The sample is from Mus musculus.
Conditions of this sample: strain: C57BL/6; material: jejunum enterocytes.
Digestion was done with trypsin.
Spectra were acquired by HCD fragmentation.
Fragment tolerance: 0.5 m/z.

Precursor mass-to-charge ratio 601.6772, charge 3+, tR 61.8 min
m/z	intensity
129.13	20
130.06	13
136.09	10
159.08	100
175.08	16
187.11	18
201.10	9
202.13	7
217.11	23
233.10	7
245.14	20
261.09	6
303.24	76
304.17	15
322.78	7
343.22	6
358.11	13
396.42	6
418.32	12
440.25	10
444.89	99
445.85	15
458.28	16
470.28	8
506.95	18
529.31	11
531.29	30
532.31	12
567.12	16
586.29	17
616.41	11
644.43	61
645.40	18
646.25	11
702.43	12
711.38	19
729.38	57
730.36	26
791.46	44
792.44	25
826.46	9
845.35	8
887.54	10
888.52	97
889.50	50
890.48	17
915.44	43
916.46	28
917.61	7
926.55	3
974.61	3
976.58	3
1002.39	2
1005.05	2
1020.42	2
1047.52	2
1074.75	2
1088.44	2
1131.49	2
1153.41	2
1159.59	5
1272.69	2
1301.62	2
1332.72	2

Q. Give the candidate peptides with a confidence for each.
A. TGIKESLWPFLIDKR
Posterior probability: 0.99
Close rivals: none

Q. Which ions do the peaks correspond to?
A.
175.08 → y1
303.24 → y2
322.78 → y5++
396.42 → y6++
418.32 → y3
444.89 → y7++
458.28 → b8++
506.95 → b9++
529.31 → b5
531.29 → y4
532.31 → y4 M+1
616.41 → b6
644.43 → y5
645.40 → y5 M+1
702.43 → y11++
711.38 → b7-H2O
729.38 → b7
730.36 → b7 M+1
791.46 → y6
792.44 → y6 M+1
888.52 → y7
889.50 → y7 M+1
915.44 → b8
916.46 → b8 M+1
1074.75 → y8
1159.59 → b10
1272.69 → b11

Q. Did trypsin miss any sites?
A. The sequence shows 2: after K4 and K14.